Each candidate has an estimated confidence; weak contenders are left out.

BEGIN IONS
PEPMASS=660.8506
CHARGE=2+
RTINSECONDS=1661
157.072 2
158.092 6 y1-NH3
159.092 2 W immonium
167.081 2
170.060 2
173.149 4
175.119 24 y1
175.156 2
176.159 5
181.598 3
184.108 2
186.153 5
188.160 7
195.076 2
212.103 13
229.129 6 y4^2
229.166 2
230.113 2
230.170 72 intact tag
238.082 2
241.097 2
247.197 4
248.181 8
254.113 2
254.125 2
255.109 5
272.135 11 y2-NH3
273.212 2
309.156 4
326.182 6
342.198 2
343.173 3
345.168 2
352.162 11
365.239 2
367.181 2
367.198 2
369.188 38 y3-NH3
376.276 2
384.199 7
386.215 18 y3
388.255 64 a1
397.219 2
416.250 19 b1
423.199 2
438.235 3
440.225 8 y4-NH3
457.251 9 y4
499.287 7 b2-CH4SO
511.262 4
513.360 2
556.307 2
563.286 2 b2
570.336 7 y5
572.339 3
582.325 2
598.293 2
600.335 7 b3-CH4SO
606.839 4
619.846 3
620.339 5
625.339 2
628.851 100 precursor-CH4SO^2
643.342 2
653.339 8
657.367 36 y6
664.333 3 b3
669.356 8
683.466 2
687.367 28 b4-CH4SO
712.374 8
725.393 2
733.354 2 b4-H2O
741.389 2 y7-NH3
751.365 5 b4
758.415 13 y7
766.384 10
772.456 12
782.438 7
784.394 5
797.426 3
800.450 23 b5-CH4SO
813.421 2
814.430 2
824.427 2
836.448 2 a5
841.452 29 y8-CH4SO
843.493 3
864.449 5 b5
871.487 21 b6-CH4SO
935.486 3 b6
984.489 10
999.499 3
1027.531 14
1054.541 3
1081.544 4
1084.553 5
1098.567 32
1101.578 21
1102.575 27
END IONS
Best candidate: [+229.1629]-WM[+15.9949]TSLAPNR - high, 99%
Mods: a TMT 6/10/11-plex tag on the N-terminus and oxidation on M2
Chemical formula: C55[13C]4H94N15[15N]O16S
Calculated mass: 1319.6859 Da
Precursor mass error: +0.6 ppm
Backbone bonds with an ion: 7 of 8
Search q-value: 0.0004
Residues whose order the peaks leave open: P7-N8

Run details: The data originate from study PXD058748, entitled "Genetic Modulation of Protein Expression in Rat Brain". Source organism: Rattus norvegicus. Recorded for this sample: material: whole brain. Cleaved with trypsin. Acquired on Orbitrap Fusion with HCD.